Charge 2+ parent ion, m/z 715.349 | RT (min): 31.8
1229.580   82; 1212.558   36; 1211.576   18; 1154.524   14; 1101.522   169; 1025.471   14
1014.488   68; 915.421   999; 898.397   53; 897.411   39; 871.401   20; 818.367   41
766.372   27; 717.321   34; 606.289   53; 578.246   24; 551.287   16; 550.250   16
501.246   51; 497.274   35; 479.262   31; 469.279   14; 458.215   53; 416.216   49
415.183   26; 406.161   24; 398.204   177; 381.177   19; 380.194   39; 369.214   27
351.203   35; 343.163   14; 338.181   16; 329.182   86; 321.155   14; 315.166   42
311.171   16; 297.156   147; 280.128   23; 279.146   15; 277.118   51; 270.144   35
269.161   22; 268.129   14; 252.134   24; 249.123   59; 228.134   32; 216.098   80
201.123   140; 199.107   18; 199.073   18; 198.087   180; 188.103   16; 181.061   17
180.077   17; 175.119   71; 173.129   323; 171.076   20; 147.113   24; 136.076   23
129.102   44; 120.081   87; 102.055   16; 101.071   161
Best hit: TVQSVPTSEYYR, probability 99%
Mods: none | Protein: Fondue, isoform B (fon, Q9VIX7) | Protein positions: 225-236 | Neutral mass: 1428.683 Da | Termini: one end was not made by the enzyme
Peak identities:
1229.580   82 [y_10]; 1212.558   36 [y_10-NH3]; 1211.576   18 [y_10-H2O]; 1154.524   14 [n/a]; 1101.522   169 [y_9]; 1025.471   14 [n/a]
1014.488   68 [y_8]; 915.421   999 [y_7]; 898.397   53 [y_7-NH3]; 897.411   39 [y_7-H2O]; 871.401   20 [n/a]; 818.367   41 [y_6]
766.372   27 [n/a]; 717.321   34 [y_5]; 606.289   53 [y_10-H2O^2]; 578.246   24 [internal PTSEY]; 551.287   16 [n/a]; 550.250   16 [n/a]
501.246   51 [y_3]; 497.274   35 [b_5-H2O]; 479.262   31 [n/a]; 469.279   14 [n/a]; 458.215   53 [y_7^2]; 416.216   49 [b_4]
415.183   26 [internal PTSE]; 406.161   24 [n/a]; 398.204   177 [b_4-H2O]; 381.177   19 [n/a]; 380.194   39 [n/a]; 369.214   27 [n/a]
351.203   35 [n/a]; 343.163   14 [n/a]; 338.181   16 [y_2]; 329.182   86 [b_3]; 321.155   14 [y_2-NH3]; 315.166   42 [internal VQS]
311.171   16 [b_3-H2O]; 297.156   147 [internal VQS-H2O]; 280.128   23 [n/a]; 279.146   15 [n/a]; 277.118   51 [n/a]; 270.144   35 [n/a]
269.161   22 [n/a]; 268.129   14 [n/a]; 252.134   24 [n/a]; 249.123   59 [n/a]; 228.134   32 [internal VQ]; 216.098   80 [internal QS]
201.123   140 [b_2]; 199.107   18 [internal PT]; 199.073   18 [n/a]; 198.087   180 [internal QS-H2O]; 188.103   16 [internal QS-CO]; 181.061   17 [n/a]
180.077   17 [n/a]; 175.119   71 [y_1]; 173.129   323 [a_2]; 171.076   20 [n/a]; 147.113   24 [n/a]; 136.076   23 [imm Y]
129.102   44 [n/a]; 120.081   87 [n/a]; 102.055   16 [imm E]; 101.071   161 [imm Q]

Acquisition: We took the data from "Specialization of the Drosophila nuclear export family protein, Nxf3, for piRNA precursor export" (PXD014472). Origin (species): Drosophila melanogaster. Experimental condition: strain: w1118; material: ovary; genotype: wild type (control); time: 3-5 days old; treatment: Nxf3 immunoprecipitation; extract: anti-Nxf3 immunoprecipitate, on-bead trypsin digest. Protein digestion was performed with trypsin. Instrument = Q Exactive HF; fragmentation = HCD.